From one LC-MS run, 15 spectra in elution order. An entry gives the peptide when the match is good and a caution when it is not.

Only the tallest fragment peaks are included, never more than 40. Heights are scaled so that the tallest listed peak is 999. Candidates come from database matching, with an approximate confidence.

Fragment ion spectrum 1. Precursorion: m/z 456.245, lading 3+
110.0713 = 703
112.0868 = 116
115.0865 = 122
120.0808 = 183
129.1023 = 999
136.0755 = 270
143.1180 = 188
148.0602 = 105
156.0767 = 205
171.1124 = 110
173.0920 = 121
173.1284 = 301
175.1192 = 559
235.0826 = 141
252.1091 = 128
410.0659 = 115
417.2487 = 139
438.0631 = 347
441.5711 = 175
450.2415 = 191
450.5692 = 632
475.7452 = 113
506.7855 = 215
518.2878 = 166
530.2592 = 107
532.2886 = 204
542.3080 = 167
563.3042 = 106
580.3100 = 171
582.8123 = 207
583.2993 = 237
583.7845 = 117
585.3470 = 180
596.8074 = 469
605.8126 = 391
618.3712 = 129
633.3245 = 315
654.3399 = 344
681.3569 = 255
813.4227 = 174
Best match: RSQSARTYLER [firm]
Fragment matches: 112.0868 R-17 immonium, 136.0755 Y immonium, 175.1192 y1, 417.2487 y3, 450.2415 parent-18^3, 450.5692 parent-17^3, 475.7452 b8^2, 532.2886 b9^2, 580.3100 y4, 596.8074 b10^2, 605.8126 y10^2, 681.3569 y5

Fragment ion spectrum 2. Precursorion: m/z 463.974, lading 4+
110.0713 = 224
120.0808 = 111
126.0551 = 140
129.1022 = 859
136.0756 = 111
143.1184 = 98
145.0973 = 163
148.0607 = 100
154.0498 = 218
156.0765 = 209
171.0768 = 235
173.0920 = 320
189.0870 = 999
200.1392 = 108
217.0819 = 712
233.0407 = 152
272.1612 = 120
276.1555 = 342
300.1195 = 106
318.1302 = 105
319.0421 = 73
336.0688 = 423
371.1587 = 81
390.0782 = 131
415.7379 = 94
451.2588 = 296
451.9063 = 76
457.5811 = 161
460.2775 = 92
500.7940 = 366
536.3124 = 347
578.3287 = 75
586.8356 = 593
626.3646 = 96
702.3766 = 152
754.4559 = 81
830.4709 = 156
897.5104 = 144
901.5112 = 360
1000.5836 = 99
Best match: no reliable match
Part of the spectrum fits: SETAVAKNQALKE, charge 3, m/z 463.58; its peaks: 148.0607 y1, 217.0819 b2, 276.1555 y2, 318.1302 b3, 460.2775 y4, 702.3766 y6, 830.4709 y7, 901.5112 y8, 1000.5836 y9

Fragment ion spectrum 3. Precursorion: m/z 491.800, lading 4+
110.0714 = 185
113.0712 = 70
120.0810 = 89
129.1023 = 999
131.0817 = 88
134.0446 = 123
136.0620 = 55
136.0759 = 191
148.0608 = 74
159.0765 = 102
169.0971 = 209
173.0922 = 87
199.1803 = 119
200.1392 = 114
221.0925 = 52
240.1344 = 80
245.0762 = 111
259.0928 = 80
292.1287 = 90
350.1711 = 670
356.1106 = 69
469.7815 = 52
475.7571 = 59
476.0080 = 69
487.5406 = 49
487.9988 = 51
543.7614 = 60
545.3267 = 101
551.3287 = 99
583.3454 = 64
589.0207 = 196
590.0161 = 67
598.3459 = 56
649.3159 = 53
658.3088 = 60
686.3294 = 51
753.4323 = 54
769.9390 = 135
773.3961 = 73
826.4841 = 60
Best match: AKIINTKKLSARDHQKL [good]
Fragment matches: 110.0714 H immonium, 200.1392 b2, 487.5406 parent-17^4, 551.3287 y14^3, 589.0207 y15^3, 598.3459 y10^2, 769.9390 y13^2, 826.4841 y14^2

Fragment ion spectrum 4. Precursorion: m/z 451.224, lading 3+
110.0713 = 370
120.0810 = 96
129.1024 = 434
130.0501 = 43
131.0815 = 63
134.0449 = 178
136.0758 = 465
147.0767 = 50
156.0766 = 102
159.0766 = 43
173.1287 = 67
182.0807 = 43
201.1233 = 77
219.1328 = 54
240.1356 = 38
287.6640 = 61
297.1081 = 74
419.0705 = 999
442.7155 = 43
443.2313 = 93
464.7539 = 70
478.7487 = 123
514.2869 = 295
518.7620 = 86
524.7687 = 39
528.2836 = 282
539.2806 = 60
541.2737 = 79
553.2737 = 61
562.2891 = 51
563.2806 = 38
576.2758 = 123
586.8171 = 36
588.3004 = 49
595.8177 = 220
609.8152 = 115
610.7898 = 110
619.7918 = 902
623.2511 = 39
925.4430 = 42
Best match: LSDREQRAVYD [firm]
Fragment matches: 134.0449 y1, 136.0758 Y immonium, 173.1287 a2, 201.1233 b2, 297.1081 y2, 443.2313 b7^2, 478.7487 b8^2, 518.7620 y8^2, 528.2836 b9^2, 576.2758 y9^2, 609.8152 b10^2, 610.7898 y10-18^2, 619.7918 y10^2

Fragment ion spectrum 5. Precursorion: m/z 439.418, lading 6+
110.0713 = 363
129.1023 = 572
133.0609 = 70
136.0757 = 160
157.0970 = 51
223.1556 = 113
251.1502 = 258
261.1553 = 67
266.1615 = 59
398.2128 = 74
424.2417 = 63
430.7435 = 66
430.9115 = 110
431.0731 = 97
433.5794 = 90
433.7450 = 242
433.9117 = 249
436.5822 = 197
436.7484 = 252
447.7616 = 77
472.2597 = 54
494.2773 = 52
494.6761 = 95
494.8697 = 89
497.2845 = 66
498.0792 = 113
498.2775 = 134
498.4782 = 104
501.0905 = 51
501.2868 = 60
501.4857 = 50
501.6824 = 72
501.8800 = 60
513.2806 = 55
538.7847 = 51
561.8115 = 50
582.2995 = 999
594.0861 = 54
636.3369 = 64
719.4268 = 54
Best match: KKVNARERIVGWYHTGPKLHKN [good]
Fragment matches: 110.0713 H immonium, 129.1023 b2^2, 133.0609 y1, 136.0757 Y immonium, 261.1553 y2, 398.2128 y3, 436.5822 parent-17^6, 436.7484 parent-17^6 isotope, 447.7616 y8^2, 494.2773 y4-17, 719.4268 b12^2

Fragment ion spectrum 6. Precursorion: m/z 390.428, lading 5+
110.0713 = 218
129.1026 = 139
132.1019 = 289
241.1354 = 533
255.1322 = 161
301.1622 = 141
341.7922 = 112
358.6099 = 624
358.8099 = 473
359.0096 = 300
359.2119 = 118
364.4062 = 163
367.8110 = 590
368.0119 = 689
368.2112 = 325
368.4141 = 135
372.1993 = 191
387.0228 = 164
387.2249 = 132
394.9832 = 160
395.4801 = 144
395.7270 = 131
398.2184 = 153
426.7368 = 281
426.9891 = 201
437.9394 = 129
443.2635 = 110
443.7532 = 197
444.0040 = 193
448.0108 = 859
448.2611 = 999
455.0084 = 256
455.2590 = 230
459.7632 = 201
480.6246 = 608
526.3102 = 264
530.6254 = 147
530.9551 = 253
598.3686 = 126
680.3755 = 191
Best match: GRSAHQVARYRPRAPII [good]
Fragment matches: 110.0713 H immonium, 132.1019 y1, 255.1322 b5^2, 301.1622 b3, 372.1993 b4, 387.0228 parent-17^5, 387.2249 parent-17^5 isotope, 437.9394 y11^3, 480.6246 y12^3, 526.3102 y13^3

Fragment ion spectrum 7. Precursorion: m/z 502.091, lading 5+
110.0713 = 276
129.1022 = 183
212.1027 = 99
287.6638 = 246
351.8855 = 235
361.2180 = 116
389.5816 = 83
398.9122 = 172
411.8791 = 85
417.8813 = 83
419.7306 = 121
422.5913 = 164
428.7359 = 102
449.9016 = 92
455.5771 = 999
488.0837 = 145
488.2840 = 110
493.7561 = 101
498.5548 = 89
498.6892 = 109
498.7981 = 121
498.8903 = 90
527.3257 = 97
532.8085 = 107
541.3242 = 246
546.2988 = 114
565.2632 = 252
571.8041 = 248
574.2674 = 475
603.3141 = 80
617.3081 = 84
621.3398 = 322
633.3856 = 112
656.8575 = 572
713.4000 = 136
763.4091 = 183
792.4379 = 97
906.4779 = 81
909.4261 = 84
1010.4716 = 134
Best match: ARYRPRAPIIAVTRNPQTARQA [tentative]
Fragment matches: 361.2180 b9^3, 398.9122 b10^3, 422.5913 b11^3, 498.6892 parent-17^5, 498.8903 parent-17^5 isotope, 532.8085 b9-17^2, 541.3242 b9^2, 546.2988 y5, 571.8041 y10^2, 621.3398 y11^2, 633.3856 b11^2, 656.8575 y12^2, 713.4000 y13^2

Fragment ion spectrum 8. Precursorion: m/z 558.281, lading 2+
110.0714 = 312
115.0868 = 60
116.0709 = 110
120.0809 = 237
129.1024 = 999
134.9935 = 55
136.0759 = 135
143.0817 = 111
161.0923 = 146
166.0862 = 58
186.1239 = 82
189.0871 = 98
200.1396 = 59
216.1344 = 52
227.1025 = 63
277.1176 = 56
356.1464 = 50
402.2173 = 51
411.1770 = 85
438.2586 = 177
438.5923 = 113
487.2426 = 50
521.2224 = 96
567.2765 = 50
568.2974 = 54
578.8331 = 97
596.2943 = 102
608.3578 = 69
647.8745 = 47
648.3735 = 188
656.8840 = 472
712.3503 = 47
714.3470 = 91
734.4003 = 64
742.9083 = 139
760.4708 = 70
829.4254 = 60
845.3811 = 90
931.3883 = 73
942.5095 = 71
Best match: AAKMFSKAFD [good]
Fragment matches: 115.0868 a2, 120.0809 F immonium, 143.0817 b2, 402.2173 b4, 487.2426 y8^2, 567.2765 y5, 714.3470 y6, 845.3811 y7

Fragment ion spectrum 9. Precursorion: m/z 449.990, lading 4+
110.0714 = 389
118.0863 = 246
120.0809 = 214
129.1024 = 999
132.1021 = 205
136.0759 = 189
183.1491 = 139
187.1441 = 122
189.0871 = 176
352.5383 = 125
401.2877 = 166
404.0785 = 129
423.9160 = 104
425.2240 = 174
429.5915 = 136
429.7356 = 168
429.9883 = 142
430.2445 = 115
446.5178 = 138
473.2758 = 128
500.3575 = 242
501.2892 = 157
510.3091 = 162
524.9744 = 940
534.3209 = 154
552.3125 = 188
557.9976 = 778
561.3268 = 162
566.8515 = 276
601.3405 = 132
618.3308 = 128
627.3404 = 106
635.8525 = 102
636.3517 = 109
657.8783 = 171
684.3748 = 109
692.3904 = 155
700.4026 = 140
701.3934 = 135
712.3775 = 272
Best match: KEGRQIKPYTLM(+15.99)SMV [speculative]; else KEGRQIKPYTLMSM(+15.99)V [speculative]
Fragment matches for the leading candidate: 118.0863 y1, 136.0759 Y immonium, 601.3405 b10^2, 657.8783 b11^2

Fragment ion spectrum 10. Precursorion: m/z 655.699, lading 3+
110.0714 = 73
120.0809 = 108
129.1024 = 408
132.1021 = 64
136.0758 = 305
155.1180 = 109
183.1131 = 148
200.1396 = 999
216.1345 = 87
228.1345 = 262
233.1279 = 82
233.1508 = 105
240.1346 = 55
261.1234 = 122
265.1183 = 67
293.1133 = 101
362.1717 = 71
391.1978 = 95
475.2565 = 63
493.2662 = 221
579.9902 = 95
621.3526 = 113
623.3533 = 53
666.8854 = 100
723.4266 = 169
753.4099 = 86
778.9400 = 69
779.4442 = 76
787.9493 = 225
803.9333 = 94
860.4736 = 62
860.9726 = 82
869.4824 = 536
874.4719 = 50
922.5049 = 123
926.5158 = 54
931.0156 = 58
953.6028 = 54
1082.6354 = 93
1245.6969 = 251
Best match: NLYELKEGRQIKPYTL [firm]
Fragment matches: 132.1021 y1, 136.0758 Y immonium, 200.1396 a2, 228.1345 b2, 233.1279 int(PY-28), 233.1508 y2, 261.1234 int(PY), 265.1183 int(YT), 293.1133 int(YE), 362.1717 int(PYT), 391.1978 b3, 475.2565 y4-18, 493.2662 y4, 579.9902 y14^3, 666.8854 y11^2, 723.4266 y12^2, 778.9400 y13-18^2, 779.4442 y13-18^2 isotope, 787.9493 y13^2, 860.4736 y14-18^2, 860.9726 y14-17^2, 869.4824 y14^2

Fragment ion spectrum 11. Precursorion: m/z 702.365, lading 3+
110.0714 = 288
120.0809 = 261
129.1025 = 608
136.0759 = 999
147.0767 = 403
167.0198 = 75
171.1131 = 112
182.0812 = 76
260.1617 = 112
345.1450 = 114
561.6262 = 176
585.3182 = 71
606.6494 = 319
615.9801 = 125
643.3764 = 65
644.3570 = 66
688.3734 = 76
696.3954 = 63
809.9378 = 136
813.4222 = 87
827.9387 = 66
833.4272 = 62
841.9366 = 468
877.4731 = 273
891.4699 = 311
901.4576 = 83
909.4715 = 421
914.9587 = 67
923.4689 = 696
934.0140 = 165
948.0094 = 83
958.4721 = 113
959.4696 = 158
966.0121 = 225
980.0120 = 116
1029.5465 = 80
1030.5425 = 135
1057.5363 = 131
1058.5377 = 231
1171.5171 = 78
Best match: NRMLKQM(+15.99)LFRYQGYIGA [fair]; else NRM(+15.99)LKQMLFRYQGYIGA [speculative]
Fragment matches for the leading candidate: 120.0809 F immonium, 136.0759 Y immonium, 147.0767 y2, 171.1131 int(IG), 260.1617 y3, 643.3764 b5, 813.4222 b12^2, 833.4272 b13-17^2, 841.9366 b13^2, 914.9587 b14-17^2, 923.4689 b14^2, 980.0120 b15^2

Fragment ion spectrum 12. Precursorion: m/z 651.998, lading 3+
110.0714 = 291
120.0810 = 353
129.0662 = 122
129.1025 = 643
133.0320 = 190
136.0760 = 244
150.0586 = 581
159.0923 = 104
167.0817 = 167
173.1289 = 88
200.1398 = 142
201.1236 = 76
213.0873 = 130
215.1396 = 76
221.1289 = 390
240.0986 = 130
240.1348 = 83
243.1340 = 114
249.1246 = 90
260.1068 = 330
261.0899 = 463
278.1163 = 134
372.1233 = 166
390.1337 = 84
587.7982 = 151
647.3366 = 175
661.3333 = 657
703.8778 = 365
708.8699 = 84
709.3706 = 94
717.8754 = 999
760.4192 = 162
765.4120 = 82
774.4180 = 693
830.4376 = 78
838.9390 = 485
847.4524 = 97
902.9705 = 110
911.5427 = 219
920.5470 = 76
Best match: GSMEKKERVEFILEQM [good]
Fragment matches: 120.0810 F immonium, 150.0586 y1, 215.1396 int(LE-28), 243.1340 int(LE), 260.1068 y2-18, 261.0899 y2-17, 278.1163 y2, 390.1337 y3-17, 587.7982 b10^2, 647.3366 y10^2, 661.3333 b6, 708.8699 b12-18^2, 709.3706 b12-18^2 isotope, 717.8754 b12^2, 765.4120 b13-18^2, 774.4180 b13^2, 838.9390 b14^2, 902.9705 b15^2

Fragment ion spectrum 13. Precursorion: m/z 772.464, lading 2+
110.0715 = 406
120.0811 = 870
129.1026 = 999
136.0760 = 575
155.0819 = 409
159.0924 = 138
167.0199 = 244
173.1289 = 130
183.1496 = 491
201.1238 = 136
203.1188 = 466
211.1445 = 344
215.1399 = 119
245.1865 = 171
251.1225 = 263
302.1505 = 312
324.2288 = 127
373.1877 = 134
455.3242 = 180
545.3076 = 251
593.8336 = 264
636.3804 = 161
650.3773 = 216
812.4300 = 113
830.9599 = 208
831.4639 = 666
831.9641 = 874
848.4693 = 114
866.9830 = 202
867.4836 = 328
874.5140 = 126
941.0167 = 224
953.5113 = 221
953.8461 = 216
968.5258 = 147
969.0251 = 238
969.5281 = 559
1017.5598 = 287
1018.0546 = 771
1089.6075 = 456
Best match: KSREIFLSQPILL [good]
Fragment matches: 120.0811 F immonium, 245.1865 y2, 455.3242 y4, 545.3076 b9^2, 593.8336 b10^2, 650.3773 b11^2, 874.5140 b7, 1089.6075 b9

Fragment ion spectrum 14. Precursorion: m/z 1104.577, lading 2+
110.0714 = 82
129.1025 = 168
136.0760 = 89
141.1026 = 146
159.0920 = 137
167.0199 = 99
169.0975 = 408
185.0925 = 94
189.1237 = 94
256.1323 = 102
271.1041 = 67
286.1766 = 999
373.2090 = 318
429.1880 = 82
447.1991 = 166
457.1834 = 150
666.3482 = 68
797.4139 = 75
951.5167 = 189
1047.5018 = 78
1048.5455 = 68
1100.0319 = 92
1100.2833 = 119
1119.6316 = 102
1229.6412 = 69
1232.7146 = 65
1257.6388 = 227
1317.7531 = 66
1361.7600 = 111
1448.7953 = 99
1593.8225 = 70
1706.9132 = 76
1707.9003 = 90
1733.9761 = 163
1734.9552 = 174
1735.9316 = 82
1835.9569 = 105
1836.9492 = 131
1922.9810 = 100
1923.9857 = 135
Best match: GGSSWPGYVRPLPPAAIESPAV [good]
Fragment matches: 136.0760 Y immonium, 141.1026 int(PA-28), 159.0920 W immonium, 169.0975 int(PA), 185.0925 int(SP), 189.1237 y2, 256.1323 int(SPA), 271.1041 b4-18, 286.1766 y3, 373.2090 y4, 457.1834 b5-18, 797.4139 b16^2, 951.5167 y10, 1047.5018 b10, 1229.6412 a12, 1257.6388 b12, 1317.7531 y13, 1593.8225 b16, 1706.9132 b17, 1733.9761 y17, 1835.9569 b18, 1836.9492 b18 isotope, 1922.9810 b19, 1923.9857 b19 isotope

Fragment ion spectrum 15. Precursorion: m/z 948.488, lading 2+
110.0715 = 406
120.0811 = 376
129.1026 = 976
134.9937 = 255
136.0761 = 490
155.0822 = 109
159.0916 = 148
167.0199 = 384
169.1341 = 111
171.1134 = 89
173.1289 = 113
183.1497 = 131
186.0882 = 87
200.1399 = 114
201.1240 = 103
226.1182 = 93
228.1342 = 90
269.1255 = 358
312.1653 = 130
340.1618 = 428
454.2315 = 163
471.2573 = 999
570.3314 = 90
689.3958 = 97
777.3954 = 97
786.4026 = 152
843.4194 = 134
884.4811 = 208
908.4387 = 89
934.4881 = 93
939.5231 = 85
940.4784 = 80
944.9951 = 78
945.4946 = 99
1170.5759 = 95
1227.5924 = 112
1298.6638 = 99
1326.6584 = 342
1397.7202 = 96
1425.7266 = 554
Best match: SFIAVMHGPTEGVVPGNAL [good]
Fragment matches: 110.0715 H immonium, 120.0811 F immonium, 269.1255 int(PGN), 340.1618 int(PGNA), 454.2315 y5-17, 471.2573 y5, 570.3314 y6, 786.4026 b7, 843.4194 b8, 940.4784 b9, 1170.5759 b11, 1227.5924 b12, 1298.6638 a13, 1326.6584 b13, 1425.7266 b14

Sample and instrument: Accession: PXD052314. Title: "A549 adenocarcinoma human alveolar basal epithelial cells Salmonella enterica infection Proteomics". Species in the dataset: Escherichia coli and Homo sapiens. Note that the peptides were measured with no protease digestion. The spectra come from Orbitrap Exploris 480, and fragmentation was by HCD.